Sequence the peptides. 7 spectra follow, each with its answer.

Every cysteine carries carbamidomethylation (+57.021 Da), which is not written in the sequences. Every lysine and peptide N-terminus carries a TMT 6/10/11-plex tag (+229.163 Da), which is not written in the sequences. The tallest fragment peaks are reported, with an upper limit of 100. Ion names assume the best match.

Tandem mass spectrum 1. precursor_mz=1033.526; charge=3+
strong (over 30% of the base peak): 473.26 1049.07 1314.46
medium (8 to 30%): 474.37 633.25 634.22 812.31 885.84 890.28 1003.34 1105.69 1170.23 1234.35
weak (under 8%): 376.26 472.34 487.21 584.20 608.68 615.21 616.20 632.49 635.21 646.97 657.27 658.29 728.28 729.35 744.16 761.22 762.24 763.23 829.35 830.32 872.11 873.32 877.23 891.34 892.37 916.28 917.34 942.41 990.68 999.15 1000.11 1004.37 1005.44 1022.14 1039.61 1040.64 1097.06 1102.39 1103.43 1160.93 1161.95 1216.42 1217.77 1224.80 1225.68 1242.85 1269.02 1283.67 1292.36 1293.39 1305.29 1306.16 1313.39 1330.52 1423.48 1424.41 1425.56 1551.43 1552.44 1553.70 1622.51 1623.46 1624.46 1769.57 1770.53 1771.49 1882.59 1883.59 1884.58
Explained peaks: y1 +K at 376.26, y2 +P at 473.26, y3 +C at 633.25, y4 +Q at 761.22, y5 +E at 890.28, y6 +L at 1003.34, y8 +NV at 1216.42, b4 at 657.27, b5 +A at 728.28, b6 +T at 829.35, b11 at 1423.48, b14++ +QAF at 885.84, b21++ at 1313.39, y4-NH3 at 744.16, y20-H2O++ at 1269.02, b6-NH3 or b13++ at 812.31, y2 13C at 474.37, y3 13C at 634.22, b4 13C at 658.29, b5 13C at 729.35, y4 13C at 762.24, b6 13C at 830.32, y5 13C at 891.34, y6 13C at 1004.37
Likeliest peptide: QEGIATSDNFMQAFLNVLEQCPK
Reliability: 99%
PTMs: only the fixed ones; Explained intensity: 35%

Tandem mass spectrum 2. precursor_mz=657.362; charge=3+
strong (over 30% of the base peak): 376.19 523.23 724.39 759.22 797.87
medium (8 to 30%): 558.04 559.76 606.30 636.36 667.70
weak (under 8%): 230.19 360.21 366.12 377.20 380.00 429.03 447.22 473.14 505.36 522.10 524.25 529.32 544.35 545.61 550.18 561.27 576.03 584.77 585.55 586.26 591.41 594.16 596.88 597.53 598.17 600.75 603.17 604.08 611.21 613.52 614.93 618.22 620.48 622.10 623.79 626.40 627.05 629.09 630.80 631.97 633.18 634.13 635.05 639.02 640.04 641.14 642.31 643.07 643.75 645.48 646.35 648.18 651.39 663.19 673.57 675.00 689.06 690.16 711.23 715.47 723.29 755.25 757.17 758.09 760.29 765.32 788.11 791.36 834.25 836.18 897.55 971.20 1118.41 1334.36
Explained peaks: y1 +K at 376.19, y2 +F at 523.23, y3 +L at 636.36, y4 +E at 765.32, y7++ +DFS at 558.04, y8++ +P at 606.30, b5 at 759.22, b8++ +PDF at 559.76, b9++ +S at 603.17, b10++ +E at 667.70, b11++ +L at 724.39, b12++ +F at 797.87, precursor-H2O+++ at 651.39, y1 13C at 377.20, y2 13C at 524.25, b5 13C at 760.29
Likeliest peptide: AEMVVPDFSELFK
Reliability: 99%
PTMs: only the fixed ones; Explained intensity: 75%

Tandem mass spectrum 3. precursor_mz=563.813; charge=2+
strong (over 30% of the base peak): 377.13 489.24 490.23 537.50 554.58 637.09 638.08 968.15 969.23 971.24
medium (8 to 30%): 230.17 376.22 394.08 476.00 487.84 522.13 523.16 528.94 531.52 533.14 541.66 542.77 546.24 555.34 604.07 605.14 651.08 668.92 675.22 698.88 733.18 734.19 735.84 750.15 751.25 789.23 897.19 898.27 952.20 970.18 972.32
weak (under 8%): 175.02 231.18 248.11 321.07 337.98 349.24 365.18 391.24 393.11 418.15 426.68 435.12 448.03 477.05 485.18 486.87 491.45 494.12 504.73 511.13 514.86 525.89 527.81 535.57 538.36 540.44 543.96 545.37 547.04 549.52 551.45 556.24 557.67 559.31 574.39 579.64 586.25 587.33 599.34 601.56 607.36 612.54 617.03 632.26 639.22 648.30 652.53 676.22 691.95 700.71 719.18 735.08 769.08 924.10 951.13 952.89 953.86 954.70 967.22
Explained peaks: y1 +R at 175.02, y2 +Y at 337.98, y6 at 651.08, y7 +V at 750.15, b1 +F at 377.13, b2 +V at 476.00, b3 +G at 533.14, b4 +A at 604.07, b5 +A at 675.22, b6 +N at 789.23, b7 +Y at 952.20, y7-NH3 at 733.18, a2 at 448.03, precursor-H2O++ at 554.58, b2 13C at 477.05, b5 13C at 676.22, y7 13C at 751.25
Likeliest peptide: FVGAANYR
Reliability: 98%
PTMs: only the fixed ones; Explained intensity: 21%

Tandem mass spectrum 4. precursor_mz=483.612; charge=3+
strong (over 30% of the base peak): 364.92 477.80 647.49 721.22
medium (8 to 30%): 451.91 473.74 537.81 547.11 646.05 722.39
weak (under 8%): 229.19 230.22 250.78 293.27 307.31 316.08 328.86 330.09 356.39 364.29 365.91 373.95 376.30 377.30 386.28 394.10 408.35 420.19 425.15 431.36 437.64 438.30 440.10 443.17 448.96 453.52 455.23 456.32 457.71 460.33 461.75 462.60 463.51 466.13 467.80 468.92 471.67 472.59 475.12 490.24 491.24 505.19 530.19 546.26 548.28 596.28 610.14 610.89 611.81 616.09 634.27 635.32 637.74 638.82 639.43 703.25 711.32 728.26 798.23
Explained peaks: y1 +K at 376.30, y2 +N at 490.24, y3 +G at 547.11, y4 +S at 634.27, y5 +S at 721.22, y7++ +LD at 475.12, b4++ at 364.92, b5++ +S at 408.35, b6++ +S at 451.91, b3-NH3 at 596.28, precursor-H2O+++ at 477.80, y1 13C at 377.30, y2 13C at 491.24, y3 13C at 548.28, y4 13C at 635.32, y5 13C at 722.39
Likeliest peptide: RNLDSSGNK
Reliability: 99%
PTMs: only the fixed ones; Explained intensity: 56%

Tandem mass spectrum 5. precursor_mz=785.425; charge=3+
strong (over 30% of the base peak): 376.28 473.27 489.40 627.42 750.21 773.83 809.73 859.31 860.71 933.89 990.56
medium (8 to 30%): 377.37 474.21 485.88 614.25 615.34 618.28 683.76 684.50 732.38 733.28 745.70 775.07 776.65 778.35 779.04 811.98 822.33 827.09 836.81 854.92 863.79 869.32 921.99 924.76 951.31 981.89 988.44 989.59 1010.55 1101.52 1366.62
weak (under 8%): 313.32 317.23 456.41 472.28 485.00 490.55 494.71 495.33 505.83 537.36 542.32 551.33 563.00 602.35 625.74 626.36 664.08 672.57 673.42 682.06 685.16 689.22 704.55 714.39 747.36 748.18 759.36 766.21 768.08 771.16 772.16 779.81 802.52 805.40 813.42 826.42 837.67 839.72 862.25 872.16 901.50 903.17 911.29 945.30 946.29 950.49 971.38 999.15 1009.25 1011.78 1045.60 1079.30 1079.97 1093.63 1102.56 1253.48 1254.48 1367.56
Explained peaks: y1 +K at 376.28, y2 +L at 489.40, y4 +NE at 732.38, y5 +Q at 860.71, y6 +Q at 988.44, y7 +I at 1101.52, b1 +S at 317.23, b4 +PAE at 614.25, b8 at 1010.55, b10++ +NE at 627.42, b11 +I at 1366.62, b11++ at 683.76, b13++ +QQ at 811.98, b14++ +N at 869.32, b15++ +E at 933.89, y3 or b10-H2O++ at 618.28, b6-H2O or y12++ at 822.33, y1 13C at 377.37, y2 13C at 490.55, b4 13C at 615.34, y4 13C at 733.28, y7 13C at 1102.56, b11 13C at 1367.56
Likeliest peptide: SPAEPEAVNEIQQNELK
Reliability: 99%
PTMs: only the fixed ones; Explained intensity: 37%

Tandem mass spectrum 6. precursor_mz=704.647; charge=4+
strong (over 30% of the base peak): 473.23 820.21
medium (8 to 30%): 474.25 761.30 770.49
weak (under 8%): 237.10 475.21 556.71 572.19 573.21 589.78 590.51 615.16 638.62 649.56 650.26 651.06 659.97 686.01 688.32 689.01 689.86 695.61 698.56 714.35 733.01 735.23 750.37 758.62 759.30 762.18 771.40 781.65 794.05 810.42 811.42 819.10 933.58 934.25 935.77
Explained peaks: y2 +PK at 473.23, y9++ at 686.01, y11++ +SE at 794.05, b4 at 572.19, y2 13C at 474.25
Likeliest peptide: VADGQISTEVSEAPVASDKPK
Reliability: 90%
PTMs: only the fixed ones; Explained intensity: 24%

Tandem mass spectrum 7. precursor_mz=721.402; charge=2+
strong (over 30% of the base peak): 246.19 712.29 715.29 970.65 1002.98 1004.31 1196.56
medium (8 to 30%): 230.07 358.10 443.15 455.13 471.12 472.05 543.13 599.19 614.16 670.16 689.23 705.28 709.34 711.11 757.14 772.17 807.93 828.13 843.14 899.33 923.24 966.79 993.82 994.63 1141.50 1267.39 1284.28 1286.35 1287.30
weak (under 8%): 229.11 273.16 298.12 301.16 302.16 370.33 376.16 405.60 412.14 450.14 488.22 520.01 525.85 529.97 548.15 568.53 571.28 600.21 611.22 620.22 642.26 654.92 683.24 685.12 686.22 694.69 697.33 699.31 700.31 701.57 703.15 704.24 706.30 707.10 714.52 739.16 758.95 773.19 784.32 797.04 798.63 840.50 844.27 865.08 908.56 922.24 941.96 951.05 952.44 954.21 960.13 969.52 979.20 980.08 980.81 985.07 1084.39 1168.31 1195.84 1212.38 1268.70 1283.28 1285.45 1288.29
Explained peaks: y2 +AR at 246.19, y4 +PE at 472.05, y5 +A at 543.13, y6 +A at 614.16, y7 +A at 685.12, y8 +S at 772.17, y9 +A at 843.14, y11 +LQ at 1084.39, y12 +G at 1141.50, b1 +A at 301.16, b2 +G at 358.10, b3 +L at 471.12, b4 +Q at 599.19, b5 +A at 670.16, b6 +S at 757.14, b7 +A at 828.13, b8 +A at 899.33, b9 +A at 970.65, b11 +PE at 1196.56, b12 +A at 1267.39, y4-NH3 at 455.13, b6-H2O at 739.16, b9-H2O at 952.44, a1 at 273.16, a3 at 443.15, a5 at 642.26, precursor-H2O++ at 712.29, b4 13C at 600.21, y7 13C at 686.22, y8 13C at 773.19, y9 13C at 844.27
Likeliest peptide: AGLQASAAAPEAR
Reliability: 99%
PTMs: only the fixed ones; Explained intensity: 49%

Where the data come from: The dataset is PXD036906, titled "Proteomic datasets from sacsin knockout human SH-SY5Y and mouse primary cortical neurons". The analysed material came from Mus musculus. Digest: trypsin. Fragmented using CID. MS2 resolution: low (0.5 m/z tolerance).